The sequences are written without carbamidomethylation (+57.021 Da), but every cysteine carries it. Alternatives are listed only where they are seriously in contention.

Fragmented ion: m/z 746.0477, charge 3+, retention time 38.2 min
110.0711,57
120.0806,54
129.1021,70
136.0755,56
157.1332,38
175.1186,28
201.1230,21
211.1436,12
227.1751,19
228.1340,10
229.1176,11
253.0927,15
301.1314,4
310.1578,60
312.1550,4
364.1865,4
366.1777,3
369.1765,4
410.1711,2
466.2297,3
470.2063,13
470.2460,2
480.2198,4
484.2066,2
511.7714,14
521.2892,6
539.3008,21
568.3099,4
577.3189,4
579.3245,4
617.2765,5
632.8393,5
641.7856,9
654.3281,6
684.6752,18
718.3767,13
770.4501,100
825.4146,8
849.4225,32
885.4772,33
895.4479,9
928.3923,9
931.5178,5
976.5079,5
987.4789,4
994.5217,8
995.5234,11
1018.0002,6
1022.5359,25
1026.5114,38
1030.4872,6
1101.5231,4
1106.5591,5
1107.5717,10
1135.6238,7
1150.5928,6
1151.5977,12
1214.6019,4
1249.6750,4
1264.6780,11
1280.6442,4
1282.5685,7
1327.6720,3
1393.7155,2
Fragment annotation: {"175.1186": "y1 +R", "770.4501": "y7", "885.4772": "y8 +D", "1022.5359": "y9 +H", "511.7714": "y9^2", "1135.6238": "y10 +L", "568.3099": "y10^2", "1249.6750": "y11 +N", "718.3767": "y12^2 +W", "849.4225": "y14^2 +DF", "1026.5114": "y15^2 +K(+226.08)", "684.6752": "y15^3", "539.3008": "b3 +ALK(+226.08)", "654.3281": "b4 +D", "987.4789": "b6 +FW", "1101.5231": "b7 +N", "1214.6019": "b8 +L", "1018.0002": "y15-NH3^2", "521.2892": "b3-H2O", "157.1332": "a2", "228.1340": "NL internal", "253.0927": "HD internal", "301.1314": "WN internal", "366.1777": "LHD internal", "470.2063": "K(+226.08)D internal", "480.2198": "NLHD internal", "617.2765": "K(+226.08)DF internal", "110.0711": "imm H", "120.0806": "imm F"}
First choice: ALK(+226.08)DFWNLHDPTALNVR [90%]
Modifications: biotinylation on K3; Error: -2.1 ppm; Bond coverage: 10 of 16; Protein's organism: Homo sapiens; Neutral mass: 2235.121 Da; Residues whose order the peaks leave open: A1-L2, P11-V16

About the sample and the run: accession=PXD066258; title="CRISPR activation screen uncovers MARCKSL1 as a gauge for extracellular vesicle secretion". The sample originates from Homo sapiens. The proteins were cleaved with trypsin. Fragment ions were generated by HCD.